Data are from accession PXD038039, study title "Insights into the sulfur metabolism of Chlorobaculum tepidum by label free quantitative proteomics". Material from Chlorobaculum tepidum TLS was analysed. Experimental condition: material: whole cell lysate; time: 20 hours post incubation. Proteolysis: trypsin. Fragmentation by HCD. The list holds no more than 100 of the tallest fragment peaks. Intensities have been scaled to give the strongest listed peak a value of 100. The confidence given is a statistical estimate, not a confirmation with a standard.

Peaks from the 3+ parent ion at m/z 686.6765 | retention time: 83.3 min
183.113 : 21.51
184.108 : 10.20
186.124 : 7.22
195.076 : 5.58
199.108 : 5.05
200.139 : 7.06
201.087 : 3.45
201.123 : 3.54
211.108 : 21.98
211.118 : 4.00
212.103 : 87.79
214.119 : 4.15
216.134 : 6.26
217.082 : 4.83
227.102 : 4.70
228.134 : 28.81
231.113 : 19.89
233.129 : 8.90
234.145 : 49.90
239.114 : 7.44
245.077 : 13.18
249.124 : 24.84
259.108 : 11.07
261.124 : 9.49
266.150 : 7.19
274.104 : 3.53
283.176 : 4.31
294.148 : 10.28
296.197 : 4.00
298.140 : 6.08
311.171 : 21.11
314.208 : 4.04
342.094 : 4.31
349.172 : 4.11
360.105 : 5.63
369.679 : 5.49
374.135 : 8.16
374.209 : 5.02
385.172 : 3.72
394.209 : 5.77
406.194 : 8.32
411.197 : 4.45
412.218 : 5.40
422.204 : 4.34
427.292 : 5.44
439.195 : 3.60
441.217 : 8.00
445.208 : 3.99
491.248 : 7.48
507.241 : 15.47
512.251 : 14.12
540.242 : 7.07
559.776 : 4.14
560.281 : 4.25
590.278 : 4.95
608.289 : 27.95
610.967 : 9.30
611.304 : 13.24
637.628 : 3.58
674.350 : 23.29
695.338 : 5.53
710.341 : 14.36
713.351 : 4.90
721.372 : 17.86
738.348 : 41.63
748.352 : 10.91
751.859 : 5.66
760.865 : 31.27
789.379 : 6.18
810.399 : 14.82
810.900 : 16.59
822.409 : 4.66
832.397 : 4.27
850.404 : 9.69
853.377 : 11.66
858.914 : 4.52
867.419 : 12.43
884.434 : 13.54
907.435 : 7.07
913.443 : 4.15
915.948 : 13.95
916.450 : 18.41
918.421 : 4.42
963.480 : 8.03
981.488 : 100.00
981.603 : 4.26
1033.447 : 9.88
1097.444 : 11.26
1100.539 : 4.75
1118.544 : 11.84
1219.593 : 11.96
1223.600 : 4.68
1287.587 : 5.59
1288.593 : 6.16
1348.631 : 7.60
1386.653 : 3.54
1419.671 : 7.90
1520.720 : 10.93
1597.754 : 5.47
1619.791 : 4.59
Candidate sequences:
1) INPNVTAETHPYITTGDSK: confident, 99%
Modifications: none | Calculated mass: 2057.0065 Da | Mass error: +0.5 ppm | Share of listed intensity explained: 66% | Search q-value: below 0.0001 | Protein match: Diaminopimelate decarboxylase (lysA, Q8KCP2) | Position in protein: 153-171 | Precursor neutral mass: 2057.008 Da | Residues whose order the peaks leave open: I1-N2, S18-K19
Peaks accounted for:
- VT-H2O internal, 183.11
- NP-CO internal, 184.11
- NV-CO internal, 186.12
- a2, 200.14
- AE internal, 201.09
- VT internal, 201.12
- b2-NH3, 211.11
- TH-CO internal, 211.12
- NP internal, 212.10
- NV internal, 214.12
- y2-H2O, 216.13
- b2, 228.13
- PY-CO internal, 233.13
- y2, 234.15
- TH internal, 239.11
- PY internal, 261.12
- TGD internal, 274.10
- PNV internal, 311.17
- y3, 349.17
- PYI internal, 374.21
- y4, 406.19
- PNVT internal, 412.22
- b4-NH3, 422.20
- AETH internal, 439.20
- y9++, 491.25
- y5, 507.24
- y10++, 559.78
- y10++ isotope, 560.28
- y6-H2O, 590.28
- y6, 608.29
- y17+++, 610.97
- y17+++ isotope, 611.30
- y13++, 710.34
- y7, 721.37
- y14-H2O++, 751.86
- y14++, 760.87
- y15++, 810.40
- y15++ isotope, 810.90
- y16-NH3++, 858.91
- y16++, 867.42
- y8, 884.43
- y17-NH3++, 907.44
- y17++, 915.95
- y17++ isotope, 916.45
- y9-H2O, 963.48
- y9, 981.49
- y10-H2O, 1100.54
- y10, 1118.54
- y11, 1219.59
- y12, 1348.63
- y13, 1419.67
- y14, 1520.72
- y15, 1619.79
Probable second peptide in the scan: EFDEDPEAFM(ox)K [z=2] - y2 294.15, y3 441.22, y4 512.25, y6 738.35, y7 853.38, y9 1097.44